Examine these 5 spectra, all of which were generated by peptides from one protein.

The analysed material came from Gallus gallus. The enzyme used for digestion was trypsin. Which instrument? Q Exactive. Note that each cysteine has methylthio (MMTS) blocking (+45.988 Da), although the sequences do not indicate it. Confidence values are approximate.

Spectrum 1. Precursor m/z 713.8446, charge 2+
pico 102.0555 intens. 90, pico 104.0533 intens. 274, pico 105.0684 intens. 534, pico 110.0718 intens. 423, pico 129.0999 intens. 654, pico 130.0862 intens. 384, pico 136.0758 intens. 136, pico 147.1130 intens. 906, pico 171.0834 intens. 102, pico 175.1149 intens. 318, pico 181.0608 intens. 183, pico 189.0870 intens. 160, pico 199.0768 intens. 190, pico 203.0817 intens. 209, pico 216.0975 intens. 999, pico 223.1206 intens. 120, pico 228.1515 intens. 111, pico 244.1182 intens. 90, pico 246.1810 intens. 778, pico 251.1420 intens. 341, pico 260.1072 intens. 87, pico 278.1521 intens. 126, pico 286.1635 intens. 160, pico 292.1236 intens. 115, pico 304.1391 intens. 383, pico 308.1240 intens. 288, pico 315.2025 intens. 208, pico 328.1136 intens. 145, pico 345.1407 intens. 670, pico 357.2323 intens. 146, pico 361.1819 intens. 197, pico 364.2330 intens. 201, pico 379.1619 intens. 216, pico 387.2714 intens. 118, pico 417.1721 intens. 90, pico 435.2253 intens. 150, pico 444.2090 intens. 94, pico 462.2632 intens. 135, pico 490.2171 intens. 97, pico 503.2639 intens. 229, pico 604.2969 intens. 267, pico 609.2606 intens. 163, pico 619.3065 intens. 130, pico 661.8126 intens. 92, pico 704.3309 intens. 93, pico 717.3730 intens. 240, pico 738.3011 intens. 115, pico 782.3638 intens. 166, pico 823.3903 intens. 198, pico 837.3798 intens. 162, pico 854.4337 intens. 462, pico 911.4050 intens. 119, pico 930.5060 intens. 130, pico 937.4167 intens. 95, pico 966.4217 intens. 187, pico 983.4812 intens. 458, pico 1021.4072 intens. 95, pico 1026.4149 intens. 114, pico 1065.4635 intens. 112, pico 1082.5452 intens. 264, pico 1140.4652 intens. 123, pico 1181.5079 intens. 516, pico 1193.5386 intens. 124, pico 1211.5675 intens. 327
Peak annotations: 102.0555 = Imm-E; 110.0718 = Imm-H; 130.0862 = y1-NH3; 147.1130 = y1; 216.0975 = b2; 246.1810 = y2; 328.1136 = b3-NH3; 345.1407 = b3; 444.2090 = b4; 604.2969 = y5; 661.8126 = y11-NH3^2; 717.3730 = y6; 823.3903 = b7; 854.4337 = y7; 983.4812 = y8; 1082.5452 = y9; 1181.5079 = b10
Best match: SQEVEHLNEDVK - 99%

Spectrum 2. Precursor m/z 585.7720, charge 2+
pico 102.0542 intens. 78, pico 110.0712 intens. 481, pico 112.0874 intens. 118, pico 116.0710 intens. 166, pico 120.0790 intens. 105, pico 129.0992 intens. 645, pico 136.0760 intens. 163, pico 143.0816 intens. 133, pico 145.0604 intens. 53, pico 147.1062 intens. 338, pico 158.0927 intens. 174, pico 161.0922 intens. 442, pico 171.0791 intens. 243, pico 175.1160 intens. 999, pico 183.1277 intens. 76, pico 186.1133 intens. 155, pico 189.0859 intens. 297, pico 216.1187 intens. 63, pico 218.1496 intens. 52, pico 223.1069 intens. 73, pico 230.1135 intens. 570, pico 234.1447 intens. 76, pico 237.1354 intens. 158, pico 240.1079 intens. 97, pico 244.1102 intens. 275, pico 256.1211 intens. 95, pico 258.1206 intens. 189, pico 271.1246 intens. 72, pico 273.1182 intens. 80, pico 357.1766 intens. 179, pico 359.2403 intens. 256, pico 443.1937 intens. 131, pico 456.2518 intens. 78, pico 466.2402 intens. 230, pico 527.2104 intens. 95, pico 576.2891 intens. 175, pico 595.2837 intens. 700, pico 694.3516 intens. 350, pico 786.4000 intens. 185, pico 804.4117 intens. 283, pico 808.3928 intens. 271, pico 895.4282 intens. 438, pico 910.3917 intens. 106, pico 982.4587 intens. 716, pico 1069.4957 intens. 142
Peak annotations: 102.0542 = Imm-E; 112.0874 = Imm-R-NH3; 136.0760 = Imm-Y; 158.0927 = y1-NH3; 161.0922 = a2; 171.0791 = b2-H2O; 175.1160 = y1; 189.0859 = b2; 357.1766 = int VEQ; 466.2402 = y3; 595.2837 = y4; 694.3516 = y5; 808.3928 = y6; 895.4282 = y7; 982.4587 = y8; 1069.4957 = y9
Best match: TSSSNVEQYR - 99%

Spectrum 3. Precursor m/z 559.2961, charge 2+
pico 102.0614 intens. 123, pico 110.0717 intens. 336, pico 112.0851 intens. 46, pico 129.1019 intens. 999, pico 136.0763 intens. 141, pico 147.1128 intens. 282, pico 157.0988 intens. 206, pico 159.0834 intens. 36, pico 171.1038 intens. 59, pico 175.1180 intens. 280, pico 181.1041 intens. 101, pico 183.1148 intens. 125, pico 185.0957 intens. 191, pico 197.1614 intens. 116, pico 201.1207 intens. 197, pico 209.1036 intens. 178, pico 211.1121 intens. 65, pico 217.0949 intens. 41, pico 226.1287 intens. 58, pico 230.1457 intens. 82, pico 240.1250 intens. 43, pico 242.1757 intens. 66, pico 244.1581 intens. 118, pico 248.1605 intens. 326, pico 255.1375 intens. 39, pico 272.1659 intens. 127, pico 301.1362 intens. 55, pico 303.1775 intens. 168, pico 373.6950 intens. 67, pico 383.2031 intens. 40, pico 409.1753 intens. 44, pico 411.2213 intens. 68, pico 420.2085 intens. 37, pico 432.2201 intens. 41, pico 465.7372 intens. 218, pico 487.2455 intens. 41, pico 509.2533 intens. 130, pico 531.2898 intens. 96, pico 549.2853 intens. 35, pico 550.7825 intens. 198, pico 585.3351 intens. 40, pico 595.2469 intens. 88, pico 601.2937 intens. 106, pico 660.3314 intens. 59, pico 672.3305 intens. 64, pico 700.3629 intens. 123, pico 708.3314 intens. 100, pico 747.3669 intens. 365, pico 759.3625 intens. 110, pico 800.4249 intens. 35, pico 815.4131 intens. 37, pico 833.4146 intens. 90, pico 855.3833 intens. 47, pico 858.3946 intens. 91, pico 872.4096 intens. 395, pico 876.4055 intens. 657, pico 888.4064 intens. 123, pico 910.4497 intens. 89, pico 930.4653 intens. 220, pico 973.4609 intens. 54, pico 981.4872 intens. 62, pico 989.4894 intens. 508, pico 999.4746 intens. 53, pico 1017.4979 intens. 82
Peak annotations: 175.1180 = y1; 303.1775 = y2; 432.2201 = y3; 531.2898 = y4; 550.7825 = parent-NH3^2; 660.3314 = y5; 747.3669 = y6; 815.4131 = b7; 858.3946 = y7-H2O; 876.4055 = y7; 989.4894 = y8
Best match: KLESEVEQR - 99%
Probably co-isolated: RISVEDGDTK, charge 2, m/z 560.29; its peaks: 147.1128 = y1; 248.1605 = y2; 420.2085 = y4; 585.3351 = b5; 700.3629 = b6; 872.4096 = b8; 973.4609 = b9

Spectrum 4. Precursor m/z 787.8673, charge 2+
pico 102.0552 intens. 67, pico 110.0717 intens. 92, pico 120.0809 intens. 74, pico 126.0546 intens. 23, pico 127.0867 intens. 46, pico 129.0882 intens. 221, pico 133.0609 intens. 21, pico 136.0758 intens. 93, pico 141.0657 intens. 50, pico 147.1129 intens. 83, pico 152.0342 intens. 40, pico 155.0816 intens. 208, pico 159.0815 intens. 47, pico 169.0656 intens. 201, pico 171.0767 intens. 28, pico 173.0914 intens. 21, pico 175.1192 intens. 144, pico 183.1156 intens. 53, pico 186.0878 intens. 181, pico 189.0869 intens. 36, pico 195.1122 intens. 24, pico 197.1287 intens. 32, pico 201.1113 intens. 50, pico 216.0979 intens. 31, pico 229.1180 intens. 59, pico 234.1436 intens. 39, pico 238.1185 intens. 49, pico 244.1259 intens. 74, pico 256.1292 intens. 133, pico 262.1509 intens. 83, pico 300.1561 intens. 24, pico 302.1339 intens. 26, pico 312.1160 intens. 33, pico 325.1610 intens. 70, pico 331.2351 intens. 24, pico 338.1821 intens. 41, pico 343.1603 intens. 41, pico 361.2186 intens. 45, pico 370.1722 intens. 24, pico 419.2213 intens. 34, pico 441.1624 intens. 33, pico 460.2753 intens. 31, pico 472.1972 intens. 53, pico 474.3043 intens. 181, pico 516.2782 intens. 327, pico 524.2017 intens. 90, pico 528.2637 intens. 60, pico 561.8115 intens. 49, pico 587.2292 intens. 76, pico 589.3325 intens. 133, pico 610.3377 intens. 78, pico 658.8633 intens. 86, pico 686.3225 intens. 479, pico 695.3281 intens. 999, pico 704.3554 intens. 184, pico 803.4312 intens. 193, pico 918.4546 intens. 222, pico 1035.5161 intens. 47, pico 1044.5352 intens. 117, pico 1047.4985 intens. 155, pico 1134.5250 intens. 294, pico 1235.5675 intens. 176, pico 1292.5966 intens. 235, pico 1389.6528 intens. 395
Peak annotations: 102.0552 = Imm-E; 127.0867 = int PG-CO; 155.0816 = int PG; 171.0767 = int TS-H2O; 175.1192 = y1; 186.0878 = b2; 189.0869 = int TS; 229.1180 = int DL; 238.1185 = int PGT-H2O; 256.1292 = int PGT; 262.1509 = y2; 343.1603 = int PGTS; 361.2186 = y3; 474.3043 = y4; 587.2292 = int PGTSED; 589.3325 = y5; 686.3225 = y13-H2O^2; 695.3281 = y13^2; 704.3554 = y6; 803.4312 = y7; 918.4546 = y8; 1047.4985 = y9; 1134.5250 = y10; 1235.5675 = y11; 1292.5966 = y12; 1389.6528 = y13
Best match: GQPGTSEDVDDLVSR - 99%

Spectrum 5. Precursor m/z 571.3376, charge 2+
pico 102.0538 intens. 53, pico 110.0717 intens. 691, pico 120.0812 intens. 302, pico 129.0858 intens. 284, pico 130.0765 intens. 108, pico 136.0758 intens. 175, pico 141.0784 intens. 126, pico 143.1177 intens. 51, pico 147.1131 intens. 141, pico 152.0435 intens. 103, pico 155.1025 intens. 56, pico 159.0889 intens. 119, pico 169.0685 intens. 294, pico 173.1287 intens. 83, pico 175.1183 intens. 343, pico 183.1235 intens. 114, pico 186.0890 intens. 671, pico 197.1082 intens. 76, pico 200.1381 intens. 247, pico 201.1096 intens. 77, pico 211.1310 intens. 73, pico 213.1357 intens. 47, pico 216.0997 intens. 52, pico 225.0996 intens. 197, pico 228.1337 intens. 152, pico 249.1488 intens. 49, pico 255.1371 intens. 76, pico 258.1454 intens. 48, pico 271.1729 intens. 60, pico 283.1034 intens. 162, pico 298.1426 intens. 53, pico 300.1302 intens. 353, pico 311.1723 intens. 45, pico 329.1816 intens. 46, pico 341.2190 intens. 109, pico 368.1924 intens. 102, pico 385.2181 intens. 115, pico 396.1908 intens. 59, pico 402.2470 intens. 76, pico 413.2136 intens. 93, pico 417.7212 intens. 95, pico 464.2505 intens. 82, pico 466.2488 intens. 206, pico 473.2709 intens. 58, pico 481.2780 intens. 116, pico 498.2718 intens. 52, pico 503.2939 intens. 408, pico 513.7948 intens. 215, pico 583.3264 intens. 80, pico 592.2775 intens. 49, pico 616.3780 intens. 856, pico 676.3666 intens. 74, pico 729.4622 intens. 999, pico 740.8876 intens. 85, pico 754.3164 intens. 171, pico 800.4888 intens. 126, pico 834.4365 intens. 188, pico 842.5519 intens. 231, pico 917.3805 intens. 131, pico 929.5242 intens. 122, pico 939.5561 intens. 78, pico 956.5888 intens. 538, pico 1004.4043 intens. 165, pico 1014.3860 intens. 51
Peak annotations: 175.1183 = y1; 186.0890 = b2; 200.1381 = int NL-CO; 216.0997 = int TN; 228.1337 = int NL; 271.1729 = y2-NH3; 283.1034 = b3-NH3; 300.1302 = b3; 311.1723 = int LTN-H2O; 329.1816 = int LTN; 341.2190 = int NLL; 385.2181 = y3-NH3; 396.1908 = b4-NH3; 402.2470 = y3; 413.2136 = b4; 503.2939 = y4; 616.3780 = y5; 729.4622 = y6; 842.5519 = y7; 939.5561 = y8-NH3; 956.5888 = y8
Best match: GQNLLLTNLR - 99%

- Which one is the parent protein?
  Nucleoprotein TPR (TPR, A0A8V0ZIK0).